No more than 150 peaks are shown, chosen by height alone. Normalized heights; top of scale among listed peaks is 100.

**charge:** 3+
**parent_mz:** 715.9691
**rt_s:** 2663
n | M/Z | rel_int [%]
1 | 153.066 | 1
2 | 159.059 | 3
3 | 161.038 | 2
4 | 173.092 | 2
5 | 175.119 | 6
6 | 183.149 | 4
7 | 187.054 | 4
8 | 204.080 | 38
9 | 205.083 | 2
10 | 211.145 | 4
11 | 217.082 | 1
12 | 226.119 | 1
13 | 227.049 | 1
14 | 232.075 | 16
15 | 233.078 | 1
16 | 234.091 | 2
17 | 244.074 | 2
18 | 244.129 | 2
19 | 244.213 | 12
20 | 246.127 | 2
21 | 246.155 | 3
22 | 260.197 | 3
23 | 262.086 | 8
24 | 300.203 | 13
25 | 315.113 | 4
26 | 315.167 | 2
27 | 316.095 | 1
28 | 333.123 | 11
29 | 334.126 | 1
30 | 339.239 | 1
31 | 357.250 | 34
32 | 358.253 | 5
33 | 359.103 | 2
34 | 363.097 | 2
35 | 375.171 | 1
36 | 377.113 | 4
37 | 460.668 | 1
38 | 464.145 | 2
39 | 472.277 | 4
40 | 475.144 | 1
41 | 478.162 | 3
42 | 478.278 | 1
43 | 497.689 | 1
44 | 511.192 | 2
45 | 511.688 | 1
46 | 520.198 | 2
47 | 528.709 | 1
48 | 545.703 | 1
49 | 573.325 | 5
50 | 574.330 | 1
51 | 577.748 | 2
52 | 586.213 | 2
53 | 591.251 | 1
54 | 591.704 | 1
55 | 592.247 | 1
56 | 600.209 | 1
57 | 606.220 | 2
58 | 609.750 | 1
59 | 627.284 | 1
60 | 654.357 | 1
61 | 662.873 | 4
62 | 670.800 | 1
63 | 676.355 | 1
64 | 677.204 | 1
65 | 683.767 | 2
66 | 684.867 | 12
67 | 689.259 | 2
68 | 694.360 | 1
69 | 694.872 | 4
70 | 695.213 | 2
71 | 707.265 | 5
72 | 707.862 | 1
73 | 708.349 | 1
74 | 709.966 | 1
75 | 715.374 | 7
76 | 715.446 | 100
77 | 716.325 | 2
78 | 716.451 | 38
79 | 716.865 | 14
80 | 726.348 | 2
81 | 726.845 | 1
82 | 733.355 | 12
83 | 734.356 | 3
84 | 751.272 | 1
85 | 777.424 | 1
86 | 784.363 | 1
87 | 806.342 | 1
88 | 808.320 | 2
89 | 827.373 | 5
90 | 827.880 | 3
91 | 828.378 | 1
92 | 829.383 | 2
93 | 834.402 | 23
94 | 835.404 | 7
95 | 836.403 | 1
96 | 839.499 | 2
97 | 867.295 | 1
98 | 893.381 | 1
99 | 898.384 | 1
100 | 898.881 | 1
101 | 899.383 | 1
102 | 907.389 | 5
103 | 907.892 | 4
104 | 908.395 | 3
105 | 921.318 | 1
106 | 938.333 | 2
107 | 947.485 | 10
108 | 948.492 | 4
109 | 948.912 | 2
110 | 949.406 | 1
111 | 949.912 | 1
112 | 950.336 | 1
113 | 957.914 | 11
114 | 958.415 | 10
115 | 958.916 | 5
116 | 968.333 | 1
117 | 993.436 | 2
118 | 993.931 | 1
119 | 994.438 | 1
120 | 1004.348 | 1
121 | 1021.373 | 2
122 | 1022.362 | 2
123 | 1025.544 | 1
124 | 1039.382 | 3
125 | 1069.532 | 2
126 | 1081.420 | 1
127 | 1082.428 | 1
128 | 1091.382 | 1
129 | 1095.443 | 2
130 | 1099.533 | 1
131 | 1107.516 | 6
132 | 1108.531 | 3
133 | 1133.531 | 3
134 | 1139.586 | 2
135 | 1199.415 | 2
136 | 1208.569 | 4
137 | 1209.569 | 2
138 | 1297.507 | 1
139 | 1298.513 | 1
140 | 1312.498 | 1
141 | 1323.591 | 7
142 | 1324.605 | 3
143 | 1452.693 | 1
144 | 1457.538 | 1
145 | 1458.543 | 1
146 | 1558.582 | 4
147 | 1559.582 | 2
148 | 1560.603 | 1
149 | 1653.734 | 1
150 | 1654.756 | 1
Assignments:
ion	m/z
a2	204.080
y3	357.250
y7	834.402
b2	232.075
y6	733.355
y16++	957.914
b3	333.123
y8	947.485
y16++ iso1	958.415
int(TC[+57.0215])	262.086
y11	1323.591
y7 iso1	835.404
y9	1107.516
y5	573.325
y16++ iso2	958.916
y3 iso1	358.253
y15++	907.389
y14++	827.373
y10	1208.569
y15++ iso1	907.892
int(PL)	211.145
int(DTC[+57.0215])	377.113
y8 iso1	948.492
y4	472.277
int(PL-CO)	183.149
b3-H2O	315.113
y14++ iso1	827.880
int(TC[+57.0215]TD)	478.162
y6 iso1	734.356
y2	260.197
y11 iso1	1324.605
y15++ iso2	908.395
b9	1039.382
y17++	993.436
a2 iso1	205.083
y12++	726.348
b9++	520.198
b8	938.333
y16-H2O++	948.912
b10	1199.415
b9-H2O	1021.373
b9-NH3	1022.362
y10 iso1	1209.569
int(TC[+57.0215]-CO)	234.091
int(AT)	173.092
int(DTC[+57.0215]-H2O)	359.103
b9-H2O++	511.192
int(TC[+57.0215]SD)	464.145
int(C[+57.0215]SD)	363.097
int(TC[+57.0215]-H2O)	244.074
int(DK)	244.129
y12++ iso1	726.845
y14	1653.734
b6-H2O	677.204
b10++	600.209
y17++ iso1	993.931
b11	1312.498
b3 iso1	334.126
y16-H2O++ iso1	949.406
b2 iso1	233.078
int(TC[+57.0215]L)	375.171
y15-H2O++ iso2	899.383
y7 iso2	836.403
y14++ iso2	828.378
b8-H2O++	460.668
precursor-H2O+++	709.966
y15-H2O++ iso1	898.881
int(DT)	217.082
y3-H2O	339.239
y5 iso1	574.330
y17++ iso2	994.438
y15-H2O++	898.384
y16-H2O++ iso2	949.912
b4-H2O	475.144
Best match: C[+57.0215]ATC[+57.0215]SDKDTC[+57.0215]LTC[+57.0215]TDPLK
Posterior probability: 99%
Mods: carbamidomethylation on C1, carbamidomethylation on C4, carbamidomethylation on C10 and carbamidomethylation on C13
Error: +0.4 ppm
Share of listed intensity explained: 51%
Cleavages seen: 15 of 17
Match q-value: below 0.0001
Protein: Gal/GalNAc lectin subunit Igl2 (EHI_065330, C4M6L0)
Organism: Entamoeba histolytica
Neutral mass: 2144.885 Da
Order not fixed by the main ion series: S5-D6, L17-K18

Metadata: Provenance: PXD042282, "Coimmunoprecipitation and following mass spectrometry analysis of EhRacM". The analysed material came from Entamoeba histolytica HM-1:IMSS. Digestion protease: trypsin. The mass spectrometer was Orbitrap Fusion Lumos.